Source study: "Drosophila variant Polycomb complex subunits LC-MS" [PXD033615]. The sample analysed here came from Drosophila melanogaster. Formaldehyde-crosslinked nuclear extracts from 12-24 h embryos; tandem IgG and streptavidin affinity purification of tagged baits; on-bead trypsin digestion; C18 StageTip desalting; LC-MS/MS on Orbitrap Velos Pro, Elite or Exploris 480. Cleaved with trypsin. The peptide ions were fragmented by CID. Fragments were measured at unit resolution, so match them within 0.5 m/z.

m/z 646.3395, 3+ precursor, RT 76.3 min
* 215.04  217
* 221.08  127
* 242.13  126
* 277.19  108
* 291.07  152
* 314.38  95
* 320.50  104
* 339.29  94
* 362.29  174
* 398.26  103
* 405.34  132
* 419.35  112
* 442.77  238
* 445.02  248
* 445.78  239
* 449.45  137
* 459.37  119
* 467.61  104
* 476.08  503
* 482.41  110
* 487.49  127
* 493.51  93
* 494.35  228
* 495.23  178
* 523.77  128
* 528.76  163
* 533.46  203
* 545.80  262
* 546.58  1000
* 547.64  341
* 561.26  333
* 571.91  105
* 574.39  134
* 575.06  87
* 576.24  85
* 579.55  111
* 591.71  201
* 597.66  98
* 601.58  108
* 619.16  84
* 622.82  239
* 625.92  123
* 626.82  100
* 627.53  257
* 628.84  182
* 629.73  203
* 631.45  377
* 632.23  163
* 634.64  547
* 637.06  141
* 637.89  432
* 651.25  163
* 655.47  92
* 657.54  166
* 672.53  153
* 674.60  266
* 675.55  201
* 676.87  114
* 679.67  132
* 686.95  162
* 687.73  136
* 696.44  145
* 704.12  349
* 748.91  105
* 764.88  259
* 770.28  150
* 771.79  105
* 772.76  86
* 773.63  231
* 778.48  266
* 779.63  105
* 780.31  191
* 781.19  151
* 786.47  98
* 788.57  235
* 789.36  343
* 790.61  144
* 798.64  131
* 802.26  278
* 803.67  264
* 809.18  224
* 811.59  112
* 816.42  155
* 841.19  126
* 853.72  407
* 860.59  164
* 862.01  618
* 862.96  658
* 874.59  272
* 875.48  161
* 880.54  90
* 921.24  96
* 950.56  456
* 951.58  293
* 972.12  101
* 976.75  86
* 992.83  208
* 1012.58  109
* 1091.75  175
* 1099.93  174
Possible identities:
#1 DVFGLLQTIFEQPSSQK (confidence 99%)
Modifications: none
Chemical formula: C88H137N21O28
Mass error: +1.3 ppm
Matched intensity: 27%
Cleavages seen: 9 of 16
Source protein: Telomere-associated protein RIF1 (Rif1, Q9XZ34)
Protein positions: 597-613
Precursor neutral mass: 1935.997 Da
Residues the ladder does not order: D1-V2, F3-G4, L5-Q7, S14-K17
Matched peaks:
449.45	y4
546.58	y5
674.60	y6
803.67	y7
950.56	y8
476.08	y8^2+
862.01	y15^2+
419.35	b4
773.63	b7
874.59	b8
627.53	b6-18
362.29	y3 or b3
788.57	y14^2+ or b14^2+
547.64	y5 13C
875.48	b8 13C
951.58	y8 13C